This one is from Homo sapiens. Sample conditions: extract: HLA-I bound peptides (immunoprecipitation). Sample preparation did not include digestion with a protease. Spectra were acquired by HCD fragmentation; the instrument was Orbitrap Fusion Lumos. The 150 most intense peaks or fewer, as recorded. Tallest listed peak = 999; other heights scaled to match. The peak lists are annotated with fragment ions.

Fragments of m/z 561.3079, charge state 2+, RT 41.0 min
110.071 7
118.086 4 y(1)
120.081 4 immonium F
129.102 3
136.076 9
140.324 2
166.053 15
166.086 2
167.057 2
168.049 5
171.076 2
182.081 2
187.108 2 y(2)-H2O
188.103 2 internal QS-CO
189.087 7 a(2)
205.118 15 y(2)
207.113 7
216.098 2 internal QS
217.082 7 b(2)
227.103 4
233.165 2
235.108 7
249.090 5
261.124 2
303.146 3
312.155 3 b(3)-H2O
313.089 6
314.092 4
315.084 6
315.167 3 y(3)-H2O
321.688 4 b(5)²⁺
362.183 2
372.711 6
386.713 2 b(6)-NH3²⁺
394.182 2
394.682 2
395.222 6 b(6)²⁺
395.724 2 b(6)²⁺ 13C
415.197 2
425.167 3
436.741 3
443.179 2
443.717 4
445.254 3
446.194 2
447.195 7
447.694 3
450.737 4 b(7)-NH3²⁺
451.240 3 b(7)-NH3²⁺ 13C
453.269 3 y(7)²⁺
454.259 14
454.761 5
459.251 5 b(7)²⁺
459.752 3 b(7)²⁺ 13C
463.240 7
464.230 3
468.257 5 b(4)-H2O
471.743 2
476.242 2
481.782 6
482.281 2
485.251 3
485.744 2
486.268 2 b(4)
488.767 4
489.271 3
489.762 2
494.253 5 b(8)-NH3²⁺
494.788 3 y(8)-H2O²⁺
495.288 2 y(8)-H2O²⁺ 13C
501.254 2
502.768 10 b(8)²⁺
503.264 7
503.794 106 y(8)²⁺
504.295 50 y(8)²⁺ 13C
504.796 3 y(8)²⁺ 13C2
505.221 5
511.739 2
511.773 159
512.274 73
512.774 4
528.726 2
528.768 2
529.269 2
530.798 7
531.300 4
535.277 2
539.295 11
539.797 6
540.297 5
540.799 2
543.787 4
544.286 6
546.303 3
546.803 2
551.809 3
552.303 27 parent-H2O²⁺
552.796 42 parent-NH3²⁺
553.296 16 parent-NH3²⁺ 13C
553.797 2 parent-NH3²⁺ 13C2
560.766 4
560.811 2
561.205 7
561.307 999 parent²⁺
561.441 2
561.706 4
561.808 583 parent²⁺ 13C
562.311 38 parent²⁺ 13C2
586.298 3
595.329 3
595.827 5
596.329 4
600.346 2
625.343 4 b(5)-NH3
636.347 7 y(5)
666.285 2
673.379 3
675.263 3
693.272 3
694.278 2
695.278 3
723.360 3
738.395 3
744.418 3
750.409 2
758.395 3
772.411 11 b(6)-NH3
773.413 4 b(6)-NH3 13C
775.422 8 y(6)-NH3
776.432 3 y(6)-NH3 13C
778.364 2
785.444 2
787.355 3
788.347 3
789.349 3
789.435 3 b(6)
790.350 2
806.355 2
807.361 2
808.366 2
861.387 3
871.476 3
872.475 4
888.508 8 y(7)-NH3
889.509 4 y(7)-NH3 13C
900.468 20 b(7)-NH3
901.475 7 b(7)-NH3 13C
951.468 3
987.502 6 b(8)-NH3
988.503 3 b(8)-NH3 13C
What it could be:
- DTIRRFQSV [0.99]
Modified residues: none; Elemental formula: C48H80N16O15; Calculated monoisotopic mass: 1120.5989 Da; Explained intensity: 77%; From protein: Clathrin heavy chain 1 (CLTC, Q00610); Protein's organism: Homo sapiens; Neutral mass: 1120.601 Da; Order taken from the database: I3-R4